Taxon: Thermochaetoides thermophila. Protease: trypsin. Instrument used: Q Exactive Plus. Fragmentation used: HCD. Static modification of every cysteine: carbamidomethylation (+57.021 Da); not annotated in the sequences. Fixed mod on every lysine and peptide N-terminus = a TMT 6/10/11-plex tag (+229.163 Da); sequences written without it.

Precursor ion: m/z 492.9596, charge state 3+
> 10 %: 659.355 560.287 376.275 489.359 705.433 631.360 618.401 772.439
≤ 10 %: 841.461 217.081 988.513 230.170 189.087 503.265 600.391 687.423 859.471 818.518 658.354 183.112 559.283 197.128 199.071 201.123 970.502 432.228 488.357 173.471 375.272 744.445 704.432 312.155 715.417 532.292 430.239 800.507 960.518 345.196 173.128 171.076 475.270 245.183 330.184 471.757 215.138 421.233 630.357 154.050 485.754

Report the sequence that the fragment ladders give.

The precursor, m/z 492.9596 with charge state 3+, has neutral mass 1475.857 Da.

y ions read from the C-terminal end; the starting point is water plus a proton (19.018):
y1 376.275: +357.257 = K(+229.16)
y2 489.359: +113.084 = L/I
y3 618.401: +129.042 = E
y4 705.433: +87.032 = S
y5 818.518: +113.085 = L/I
From the last y ion up to MH+: 658.35 = an open gap

Stepping through the b ions from the N-terminus, beginning from a proton (1.007):
b1 345.196: +344.189 = a gap consistent with D, after taking off the terminal +229.16
b2 432.228: +87.032 = S
b3 503.265: +71.037 = A
b4 560.287: +57.022 = G
b5 659.355: +99.068 = V
b6 772.439: +113.084 = L/I
b7 859.471: +87.032 = S
b8 988.513: +129.042 = E
Last b ion to whole peptide (MH+, less water): 470.34 = possibly K(+229.16) + L/I

The steps fix <gap 344.189>SAGVLSELK, where a mass stands for residues that they leave open. Leu and Ile weigh the same, so both are written L.

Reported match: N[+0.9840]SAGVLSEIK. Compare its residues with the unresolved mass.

[+229.1629]-N[+0.9840] accounts for the 344.189 gap (calc. 344.190).
Calculated mass 1475.860 Da; observed 1475.857 Da.

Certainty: 99%
Assigned peaks: internal LS-CO = 173.128, internal LS-H2O = 183.112, internal SE-CO = 189.087, internal SE-H2O = 199.071, internal LS = 201.123, internal SE = 217.081, tag ion = 230.170, y2 2+ = 245.183, b1 = 345.196, y1 = 376.275, b2 = 432.228, a3 = 475.270, y2 = 489.359, b3 = 503.265, a4 = 532.292, b4 = 560.287, y3-H2O = 600.391, y3 = 618.401, a5 = 631.360, b5 = 659.355, y4-H2O = 687.423, y4 = 705.433, a6 = 744.445, b6 = 772.439, y5-H2O = 800.507, y5 = 818.518, b7-H2O = 841.461, b7 = 859.471, a8 = 960.518, b8-H2O = 970.502, b8 = 988.513